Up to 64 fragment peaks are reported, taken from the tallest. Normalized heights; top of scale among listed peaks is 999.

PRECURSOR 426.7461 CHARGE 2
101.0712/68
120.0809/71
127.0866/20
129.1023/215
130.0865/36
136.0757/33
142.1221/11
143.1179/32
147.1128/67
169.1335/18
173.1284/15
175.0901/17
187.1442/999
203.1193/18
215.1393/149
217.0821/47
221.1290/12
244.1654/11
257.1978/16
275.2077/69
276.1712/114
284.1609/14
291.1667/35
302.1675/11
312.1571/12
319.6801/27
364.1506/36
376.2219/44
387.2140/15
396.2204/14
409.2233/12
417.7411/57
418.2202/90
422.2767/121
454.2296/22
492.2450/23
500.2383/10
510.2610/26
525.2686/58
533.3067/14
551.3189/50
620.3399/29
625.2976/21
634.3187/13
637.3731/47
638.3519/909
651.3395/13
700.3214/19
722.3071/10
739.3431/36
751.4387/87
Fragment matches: 147.1128 -> y_1; 275.2077 -> y_2; 422.2767 -> y_3; 551.3189 -> y_4; 638.3519 -> y_5; 319.6801 -> y_5++; 751.4387 -> y_6; 376.2219 -> y_6++; 215.1393 -> b_2; 302.1675 -> b_3; 129.1023 -> y_1-H2O; 130.0865 -> y_1-NH3; 257.1978 -> y_2-H2O; 533.3067 -> y_4-H2O; 620.3399 -> y_5-H2O; 284.1609 -> b_3-H2O; 187.1442 -> a_2; 417.7411 -> p-H2O++; 217.0821 -> internal SE; 276.1712 -> internal FK; 364.1506 -> internal SEF; 492.2450 -> internal SEFK; 120.0809 -> imm. F
Sequence: TLSEFKK, probability 0.99
Molecular formula: C39H65N9O12
Calculated mass: 851.4753 Da
Precursor error: +2.8 ppm
Matched intensity: 82%
Bonds covered: 6 of 6
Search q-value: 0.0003
Protein match: ornithine aminotransferase (Celly_0230, F0RH27)
Location: 420-426
Neutral mass: 851.478 Da
Stretches of unproven order: none

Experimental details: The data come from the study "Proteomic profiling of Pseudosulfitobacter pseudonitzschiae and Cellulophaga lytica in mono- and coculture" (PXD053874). The study covers Cellulophaga lytica and Pseudosulfitobacter pseudonitzschiae. Cells harvested from RMAR agar plates, lysed in SDS/DTT buffer by sonication, digested using protein aggregation capture on microparticles; nano-LC (nLC1000) Orbitrap Exploris 480 data-dependent MS/MS, label-free quantification with MaxQuant. Recorded for this sample: material: cells from agar colonies; medium: RMAR agar (1.2% agar). Digestion was done with trypsin. Peptides were fragmented with HCD and the spectra were recorded on Orbitrap Exploris 480.